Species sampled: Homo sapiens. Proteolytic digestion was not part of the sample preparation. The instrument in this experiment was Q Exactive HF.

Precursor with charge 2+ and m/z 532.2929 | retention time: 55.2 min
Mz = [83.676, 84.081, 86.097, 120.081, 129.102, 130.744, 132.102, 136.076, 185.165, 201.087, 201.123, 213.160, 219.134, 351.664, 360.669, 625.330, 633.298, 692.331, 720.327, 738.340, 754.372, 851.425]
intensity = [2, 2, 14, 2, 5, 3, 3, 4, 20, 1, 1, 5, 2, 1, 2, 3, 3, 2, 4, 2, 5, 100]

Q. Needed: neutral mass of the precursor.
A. 1062.571 Da, obtained as 2 × (m/z − 1.00728).

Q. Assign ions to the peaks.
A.
- L/I immonium, 86.097
- y1, 132.102
- Y immonium, 136.076
- a2, 185.165
- y2-18, 201.123
- b2, 213.160
- y2, 219.134
- y5, 625.330
- int PERYS, 633.298
- int PERYSS, 720.327
- y6, 754.372
- y7, 851.425

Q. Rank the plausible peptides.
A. {"VLPERYSSL": 0.99}

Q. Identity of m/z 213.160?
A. The identity of the m/z 213.160 peak is b2: the first 2 residues (VL), charge 1+.

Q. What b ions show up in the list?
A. b2.

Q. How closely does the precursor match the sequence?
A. +0.3 ppm, based on a calculated m/z of 532.2928.

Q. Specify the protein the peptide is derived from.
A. Geranylgeranyl transferase type-1 subunit beta (PGGT1B, P53609), residues 35 to 43.